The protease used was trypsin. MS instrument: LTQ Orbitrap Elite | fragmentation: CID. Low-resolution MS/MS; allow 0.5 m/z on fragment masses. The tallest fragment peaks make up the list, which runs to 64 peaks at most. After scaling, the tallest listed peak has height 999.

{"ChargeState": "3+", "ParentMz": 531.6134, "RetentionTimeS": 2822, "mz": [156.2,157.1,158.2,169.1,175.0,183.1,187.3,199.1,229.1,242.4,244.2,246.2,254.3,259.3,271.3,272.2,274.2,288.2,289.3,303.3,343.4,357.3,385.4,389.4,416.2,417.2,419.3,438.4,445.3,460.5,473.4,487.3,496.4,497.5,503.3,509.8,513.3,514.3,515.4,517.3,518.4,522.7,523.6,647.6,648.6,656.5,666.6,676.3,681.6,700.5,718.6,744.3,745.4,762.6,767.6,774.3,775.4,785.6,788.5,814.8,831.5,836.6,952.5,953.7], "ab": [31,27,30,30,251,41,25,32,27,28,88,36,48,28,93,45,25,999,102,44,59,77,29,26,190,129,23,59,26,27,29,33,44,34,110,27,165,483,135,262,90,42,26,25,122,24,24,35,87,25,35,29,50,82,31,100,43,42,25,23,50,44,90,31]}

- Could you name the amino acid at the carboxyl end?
  Arginine, symbol R.

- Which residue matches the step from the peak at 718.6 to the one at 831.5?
  Gap 112.9: leucine or isoleucine (L/I), residue mass 113.1.

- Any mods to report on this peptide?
  Yes, specifically carbamidomethylation on C4.

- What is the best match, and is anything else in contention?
  IKAC[Carbamidomethyl]TGSLNMTLQR
Posterior probability: 0.99

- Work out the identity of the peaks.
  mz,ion
517.3,y(4)
175.0,y(1)
416.2,y(3)
648.6,y(5)
518.4,y(4) isotope
762.6,y(6)
438.4,y(7)²⁺
831.5,b(8)
303.3,y(2)
718.6,b(7)
158.2,y(1)-NH3
242.4,b(2)

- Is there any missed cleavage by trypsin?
  1 skipped, after K2.